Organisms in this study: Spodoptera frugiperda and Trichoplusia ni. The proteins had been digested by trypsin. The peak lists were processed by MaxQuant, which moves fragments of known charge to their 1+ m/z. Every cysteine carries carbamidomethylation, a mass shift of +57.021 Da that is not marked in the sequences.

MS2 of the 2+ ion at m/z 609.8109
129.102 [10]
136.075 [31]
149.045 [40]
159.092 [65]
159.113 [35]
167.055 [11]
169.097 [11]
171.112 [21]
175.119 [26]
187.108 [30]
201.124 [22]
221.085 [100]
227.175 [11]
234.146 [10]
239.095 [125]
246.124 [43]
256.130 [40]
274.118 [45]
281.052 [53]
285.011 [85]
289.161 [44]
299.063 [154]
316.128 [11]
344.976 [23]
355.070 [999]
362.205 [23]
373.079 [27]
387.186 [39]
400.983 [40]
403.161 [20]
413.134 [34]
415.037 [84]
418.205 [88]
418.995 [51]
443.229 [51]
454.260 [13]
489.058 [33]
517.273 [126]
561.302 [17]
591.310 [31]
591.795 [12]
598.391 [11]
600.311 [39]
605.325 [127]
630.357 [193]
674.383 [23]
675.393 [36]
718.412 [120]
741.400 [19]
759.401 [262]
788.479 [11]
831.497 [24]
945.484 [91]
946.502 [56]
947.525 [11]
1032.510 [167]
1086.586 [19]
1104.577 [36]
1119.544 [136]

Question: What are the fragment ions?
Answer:
175.119  y1 +R
289.161  y3 +GG
418.205  y4 +E
517.273  y5 +V
630.357  y6 +L
759.401  y7 +E
945.484  y8 +W
1032.510  y9 +S
1119.544  y10 +S
187.108  b2 +VS
169.097  b2-H2O
256.130  b3-H2O
159.113  a2
403.161  int(SWE)
159.092  imm(W)

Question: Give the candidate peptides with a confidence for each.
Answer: VSSWELVEGGR
Conf.: 0.99
Alternative assignments: none found

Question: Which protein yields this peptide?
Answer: Mediator of RNA polymerase II transcription subunit 12 isoform X1 (LOC118262500, A0A9R0DTY0, Spodoptera frugiperda), residues 1915 to 1925; number of other genes with the same peptide: 2.

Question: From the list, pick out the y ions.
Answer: y1, y3, y4, y5, y6, y7, y8, y9 and y10.